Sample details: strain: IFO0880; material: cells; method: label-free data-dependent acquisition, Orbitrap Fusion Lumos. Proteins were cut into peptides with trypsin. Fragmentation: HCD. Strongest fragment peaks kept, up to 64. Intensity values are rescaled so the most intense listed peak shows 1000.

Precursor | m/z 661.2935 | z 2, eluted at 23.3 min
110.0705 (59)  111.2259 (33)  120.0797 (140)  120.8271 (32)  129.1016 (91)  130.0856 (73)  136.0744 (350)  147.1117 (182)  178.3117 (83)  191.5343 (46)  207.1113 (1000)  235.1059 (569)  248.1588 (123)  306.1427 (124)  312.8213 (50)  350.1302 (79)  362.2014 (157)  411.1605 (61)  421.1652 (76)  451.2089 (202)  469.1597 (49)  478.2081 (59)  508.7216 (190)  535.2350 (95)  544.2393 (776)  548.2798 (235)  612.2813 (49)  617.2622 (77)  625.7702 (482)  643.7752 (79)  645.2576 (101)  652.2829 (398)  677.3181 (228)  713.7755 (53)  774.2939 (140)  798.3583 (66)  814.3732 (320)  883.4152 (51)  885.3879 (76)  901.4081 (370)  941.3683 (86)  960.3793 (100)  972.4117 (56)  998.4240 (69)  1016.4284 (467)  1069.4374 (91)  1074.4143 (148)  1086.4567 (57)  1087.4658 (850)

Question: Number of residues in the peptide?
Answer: It has 11 residues.

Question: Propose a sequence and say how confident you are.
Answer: AYADSHEWNTK - confident

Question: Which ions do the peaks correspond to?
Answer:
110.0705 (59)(immonium H)  111.2259 (33)(unknown)  120.0797 (140)(unknown)  120.8271 (32)(unknown)  129.1016 (91)(y1-H2O)  130.0856 (73)(y1-NH3)  136.0744 (350)(immonium Y)  147.1117 (182)(y1)  178.3117 (83)(unknown)  191.5343 (46)(unknown)  207.1113 (1000)(a2)  235.1059 (569)(b2)  248.1588 (123)(y2)  306.1427 (124)(b3)  312.8213 (50)(unknown)  350.1302 (79)(int YAD)  362.2014 (157)(y3)  411.1605 (61)(int ADSH)  421.1652 (76)(b4)  451.2089 (202)(y7 2+)  469.1597 (49)(unknown)  478.2081 (59)(unknown)  508.7216 (190)(y8 2+)  535.2350 (95)(y9-H2O 2+)  544.2393 (776)(y9 2+)  548.2798 (235)(y4)  612.2813 (49)(unknown)  617.2622 (77)(y10-NH3 2+)  625.7702 (482)(y10 2+)  643.7752 (79)(unknown)  645.2576 (101)(b6)  652.2829 (398)(parent-H2O 2+)  677.3181 (228)(y5)  713.7755 (53)(unknown)  774.2939 (140)(b7)  798.3583 (66)(unknown)  814.3732 (320)(y6)  883.4152 (51)(unknown)  885.3879 (76)(unknown)  901.4081 (370)(y7)  941.3683 (86)(unknown)  960.3793 (100)(b8)  972.4117 (56)(unknown)  998.4240 (69)(y8-H2O)  1016.4284 (467)(y8)  1069.4374 (91)(unknown)  1074.4143 (148)(b9)  1086.4567 (57)(unknown)  1087.4658 (850)(y9)

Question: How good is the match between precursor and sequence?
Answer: We calculate m/z 661.2940, so the error is -0.8 ppm.

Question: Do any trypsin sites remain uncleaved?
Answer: No.

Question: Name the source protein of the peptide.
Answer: Adenosine kinase (RHTO0S_23e01926g, A0A061BQ33, Rhodotorula toruloides), residues 225 to 235; it is shared, with other genes numbering 1.

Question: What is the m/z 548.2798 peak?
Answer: m/z 548.2798 is y4: the last 4 residues (WNTK), charge 1+.